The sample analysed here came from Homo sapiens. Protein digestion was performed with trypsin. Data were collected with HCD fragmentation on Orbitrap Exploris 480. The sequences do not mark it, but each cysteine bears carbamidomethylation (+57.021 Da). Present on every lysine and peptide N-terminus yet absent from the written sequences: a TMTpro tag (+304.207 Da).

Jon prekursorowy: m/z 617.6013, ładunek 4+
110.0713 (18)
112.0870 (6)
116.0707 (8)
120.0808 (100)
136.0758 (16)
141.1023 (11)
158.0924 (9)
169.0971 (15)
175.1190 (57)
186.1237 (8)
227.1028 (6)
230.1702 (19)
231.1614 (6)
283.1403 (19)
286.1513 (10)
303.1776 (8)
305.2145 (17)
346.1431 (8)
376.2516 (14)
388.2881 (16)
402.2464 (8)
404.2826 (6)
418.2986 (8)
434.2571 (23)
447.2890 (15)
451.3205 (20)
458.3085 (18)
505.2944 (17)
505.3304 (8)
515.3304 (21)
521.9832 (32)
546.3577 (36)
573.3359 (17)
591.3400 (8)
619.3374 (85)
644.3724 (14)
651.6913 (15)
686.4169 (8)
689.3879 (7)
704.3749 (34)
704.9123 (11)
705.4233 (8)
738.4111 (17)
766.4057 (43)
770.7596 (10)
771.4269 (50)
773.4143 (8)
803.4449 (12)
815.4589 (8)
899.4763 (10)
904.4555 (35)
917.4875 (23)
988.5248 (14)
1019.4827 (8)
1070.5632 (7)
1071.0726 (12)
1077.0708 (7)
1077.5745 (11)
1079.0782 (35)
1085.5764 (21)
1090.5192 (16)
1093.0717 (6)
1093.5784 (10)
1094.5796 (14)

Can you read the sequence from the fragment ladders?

A neutral mass of 2466.376 Da follows from the precursor at m/z 617.6013 with charge 4+.

The y-ion series, read from the C-terminus, with a start of 19.018 (water plus a proton):
y1 175.1190: +156.1012 = R
y2 303.1776: +128.0586 = Q
y3 402.2464: +99.0688 = V
y4 515.3304: +113.0840 = L/I
y5 644.3724: +129.0420 = E
y6 773.4143: +129.0419 = E
y7 904.4555: +131.0412 = M
y8 1019.4827: +115.0272 = D
y9 1090.5192: +71.0365 = A
From the final y ion to the whole peptide (MH+): 1376.86 = a gap, not read here

So far the sequence reads [1376.86]ADMEELVQR, with masses in place of the unread parts. L is written for L/I.

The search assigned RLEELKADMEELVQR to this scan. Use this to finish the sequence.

(+304.21)-RLEELK(+304.21) weighs 1376.864, for the gap of 1376.86.
Peptide mass: 2466.376 Da (calculated).

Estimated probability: 99%
Annotated peaks: 175.1190 is y1, 303.1776 is y2, 402.2464 is y3, 515.3304 is y4, 644.3724 is y5, 773.4143 is y6, 904.4555 is y7, 1019.4827 is y8, 1090.5192 is y9, 231.1614 is b1++, 521.9832 is b8+++, 651.6913 is b11+++, 689.3879 is b12+++, 158.0924 is y1-NH3, 286.1513 is y2-NH3, 686.4169 is b3-NH3, 815.4589 is b4-NH3, 112.0870 is imm. R-NH3, 305.2145 is intact tag